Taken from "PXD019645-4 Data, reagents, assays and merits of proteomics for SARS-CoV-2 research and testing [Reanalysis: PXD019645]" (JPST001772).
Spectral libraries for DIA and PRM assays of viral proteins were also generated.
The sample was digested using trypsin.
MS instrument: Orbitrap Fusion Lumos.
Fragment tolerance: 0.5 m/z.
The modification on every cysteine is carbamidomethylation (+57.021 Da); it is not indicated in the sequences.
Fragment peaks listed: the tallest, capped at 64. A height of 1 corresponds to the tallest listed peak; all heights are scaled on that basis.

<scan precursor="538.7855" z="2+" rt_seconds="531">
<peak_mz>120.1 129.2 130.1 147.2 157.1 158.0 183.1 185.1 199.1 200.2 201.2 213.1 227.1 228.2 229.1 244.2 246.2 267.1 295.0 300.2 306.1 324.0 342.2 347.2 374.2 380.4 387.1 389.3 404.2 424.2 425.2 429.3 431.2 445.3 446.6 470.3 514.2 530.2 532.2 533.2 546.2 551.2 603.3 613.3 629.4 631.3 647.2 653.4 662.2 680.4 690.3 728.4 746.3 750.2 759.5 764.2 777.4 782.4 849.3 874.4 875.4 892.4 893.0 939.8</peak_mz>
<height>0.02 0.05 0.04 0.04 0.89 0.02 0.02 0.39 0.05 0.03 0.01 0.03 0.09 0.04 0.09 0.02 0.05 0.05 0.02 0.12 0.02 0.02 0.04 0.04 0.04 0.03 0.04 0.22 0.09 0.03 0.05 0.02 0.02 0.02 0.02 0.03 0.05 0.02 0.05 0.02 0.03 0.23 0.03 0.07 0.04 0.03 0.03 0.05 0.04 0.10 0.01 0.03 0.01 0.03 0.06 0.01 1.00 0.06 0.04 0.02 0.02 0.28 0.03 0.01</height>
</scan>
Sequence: ALDPEFGTVK
Certainty: firm, 99%
Modifications: none
Theoretical neutral mass: 1075.5550 Da
Precursor error: +1.4 ppm
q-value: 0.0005
Measured neutral mass: 1075.556 Da
Ion assignments: 777.4 y7, 157.1 a2, 185.1 b2, 892.4 y8, 551.2 y5, 389.3 y7++, 300.2 b3, 680.4 y6, 404.2 y4, 229.1 y2-NH3, 759.5 y7-H2O, 246.2 y2, 129.2 y1-H2O, 147.2 y1, 387.1 y4-NH3, 347.2 y3, 874.4 y8-H2O, 120.1 imm(F)